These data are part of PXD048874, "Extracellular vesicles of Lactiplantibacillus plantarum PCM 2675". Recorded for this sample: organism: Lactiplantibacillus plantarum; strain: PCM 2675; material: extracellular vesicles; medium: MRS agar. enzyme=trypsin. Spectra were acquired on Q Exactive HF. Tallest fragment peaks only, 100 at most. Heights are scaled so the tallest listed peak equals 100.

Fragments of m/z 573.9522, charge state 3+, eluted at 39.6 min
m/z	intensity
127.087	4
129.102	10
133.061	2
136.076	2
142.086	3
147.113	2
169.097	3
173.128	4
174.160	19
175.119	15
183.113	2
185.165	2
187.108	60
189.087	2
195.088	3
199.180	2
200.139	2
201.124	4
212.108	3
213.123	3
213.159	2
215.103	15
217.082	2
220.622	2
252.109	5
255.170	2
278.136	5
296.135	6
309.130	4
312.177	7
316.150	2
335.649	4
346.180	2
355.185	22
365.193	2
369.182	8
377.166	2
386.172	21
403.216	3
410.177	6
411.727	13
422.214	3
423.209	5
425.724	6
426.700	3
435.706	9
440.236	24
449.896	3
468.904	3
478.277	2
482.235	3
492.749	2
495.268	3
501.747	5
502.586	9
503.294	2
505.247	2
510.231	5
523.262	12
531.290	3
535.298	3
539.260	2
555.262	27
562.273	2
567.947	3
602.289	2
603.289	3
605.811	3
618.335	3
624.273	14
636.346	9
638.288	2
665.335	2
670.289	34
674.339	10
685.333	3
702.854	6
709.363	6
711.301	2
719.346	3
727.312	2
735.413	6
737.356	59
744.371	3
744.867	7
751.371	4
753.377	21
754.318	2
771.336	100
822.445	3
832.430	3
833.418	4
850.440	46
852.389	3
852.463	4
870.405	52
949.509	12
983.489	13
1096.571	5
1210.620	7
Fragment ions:
y1: 175.119
y2: 312.177
y3: 440.236
y3++: 220.622
y4: 555.262
y4++: 278.136
y5: 670.289
y5++: 335.649
y6: 771.336
y6++: 386.172
y7: 870.405
y7++: 435.706
y8: 983.489
y9: 1096.571
y10: 1210.620
y10++: 605.811
y11++: 674.339
y12++: 702.854
y12+++: 468.904
y13++: 753.377
y13+++: 502.586
b2: 215.103
b3: 316.150
b5: 510.231
b6: 624.273
b7: 737.356
b7++: 369.182
b8: 850.440
b8++: 425.724
b9: 949.509
y3-NH3: 423.209
y3-NH3++: 212.108
y6-H2O++: 377.166
y7-H2O: 852.389
y7-H2O++: 426.700
y11-H2O++: 665.335
y13-H2O++: 744.371
y13-NH3++: 744.867
b7-H2O: 719.346
b8-H2O: 832.430
b8-NH3: 833.418
a2: 187.108
a5: 482.235
a7: 709.363
a8: 822.445
precursor-H2O+++: 567.947
internal VT-CO: 173.128
internal VT-H2O: 183.113
internal LV-CO: 185.165
internal TD-CO: 189.087
internal GH: 195.088
internal VT: 201.124
internal LV: 213.159
internal TD: 217.082
internal HN: 252.109
internal TGH: 296.135
internal GHN: 309.130
internal HNL: 365.193
internal TGHN: 410.177
internal GHNL: 422.214
internal HNLL: 478.277
Peptide call: DVTGHNLLVTDDQHR
Confidence: 99%
Not ruled out: nothing close
Modified residues: none; Chemical formula: C71H114N24O26; Calculated monoisotopic mass: 1718.8336 Da; Error: +0.7 ppm; Share of listed intensity explained: 80%; Bonds covered: 13 of 14; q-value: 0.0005